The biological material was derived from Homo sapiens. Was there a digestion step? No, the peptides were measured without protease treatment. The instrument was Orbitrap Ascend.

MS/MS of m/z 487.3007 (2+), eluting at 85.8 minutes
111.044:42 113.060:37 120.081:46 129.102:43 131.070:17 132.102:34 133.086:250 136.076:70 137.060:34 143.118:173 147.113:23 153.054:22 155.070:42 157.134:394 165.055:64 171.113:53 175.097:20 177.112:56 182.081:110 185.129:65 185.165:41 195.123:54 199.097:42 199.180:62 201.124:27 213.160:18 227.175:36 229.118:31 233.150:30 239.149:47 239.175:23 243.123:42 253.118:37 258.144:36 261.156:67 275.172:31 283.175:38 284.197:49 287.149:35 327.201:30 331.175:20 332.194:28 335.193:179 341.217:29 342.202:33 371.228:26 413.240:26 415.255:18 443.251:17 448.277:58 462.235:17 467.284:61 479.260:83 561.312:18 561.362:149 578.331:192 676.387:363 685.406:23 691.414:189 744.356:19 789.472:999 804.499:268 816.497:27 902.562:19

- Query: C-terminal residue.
  L/I = leucine or isoleucine.

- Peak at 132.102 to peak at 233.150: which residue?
  The step is 101.048; threonine (T) has residue mass 101.048 and matches it.

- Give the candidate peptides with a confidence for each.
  {"AILDISKTI": "very high, 99%"}

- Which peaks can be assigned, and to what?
  132.102 = y1; 157.134 = a2; 185.129 = b2; 199.180 = int. IL-CO; 201.124 = int. IS; 227.175 = int. IL; 229.118 = int. LD; 233.150 = y2; 342.202 = int. ILD; 371.228 = b7++; 413.240 = b4; 448.277 = y4; 561.362 = y5; 676.387 = y6; 789.472 = y7; 902.562 = y8